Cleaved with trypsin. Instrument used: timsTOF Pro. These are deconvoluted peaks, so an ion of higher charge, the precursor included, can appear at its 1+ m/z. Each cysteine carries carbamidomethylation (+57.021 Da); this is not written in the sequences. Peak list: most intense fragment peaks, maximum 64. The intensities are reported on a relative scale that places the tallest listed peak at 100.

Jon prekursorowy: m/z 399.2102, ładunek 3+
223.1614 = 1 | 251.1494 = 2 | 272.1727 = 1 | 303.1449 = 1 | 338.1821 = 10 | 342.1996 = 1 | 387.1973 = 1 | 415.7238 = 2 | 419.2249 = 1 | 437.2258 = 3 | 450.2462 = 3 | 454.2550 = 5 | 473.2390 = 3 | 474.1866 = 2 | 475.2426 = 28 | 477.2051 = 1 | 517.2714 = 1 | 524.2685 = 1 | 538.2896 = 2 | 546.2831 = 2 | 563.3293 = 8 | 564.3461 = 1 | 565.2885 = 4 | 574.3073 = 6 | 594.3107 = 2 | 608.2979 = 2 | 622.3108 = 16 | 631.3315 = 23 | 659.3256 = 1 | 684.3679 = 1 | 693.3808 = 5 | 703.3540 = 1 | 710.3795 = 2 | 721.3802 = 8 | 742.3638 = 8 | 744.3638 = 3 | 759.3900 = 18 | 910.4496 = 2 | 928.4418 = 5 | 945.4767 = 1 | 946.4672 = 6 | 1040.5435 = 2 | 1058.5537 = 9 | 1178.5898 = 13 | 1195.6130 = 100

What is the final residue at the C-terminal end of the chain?
R (arginine).

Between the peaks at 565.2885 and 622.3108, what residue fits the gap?
Peak-to-peak difference 57.0223; matches glycine (G), residue mass 57.0215.

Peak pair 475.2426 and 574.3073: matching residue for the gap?
Gap: 99.0647 | Match: valine (V) | Residue mass: 99.0684

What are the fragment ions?
338.1821	y2 +YR
475.2426	y3 +H
574.3073	y4 +V
631.3315	y5 +G
759.3900	y6 +Q
945.4767	y7 +W
473.2390	y7 2+
1058.5537	y8 +L
251.1494	b2 +HL
437.2258	b3 +W
565.2885	b4 +Q
622.3108	b5 +G
721.3802	b6 +V
742.3638	y6-NH3
928.4418	y7-NH3
303.1449	b5-NH3 2+
594.3107	a5
693.3808	a6
1195.6130	prec

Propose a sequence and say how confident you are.
HLWQGVHYR (confidence 0.99)

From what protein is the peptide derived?
NAD(P)H oxidoreductase RTN4IP1, mitochondrial (Rtn4ip1, Q924D0), residues 331 to 339.

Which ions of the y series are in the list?
y2, y3, y4, y5, y6, y7 and y8.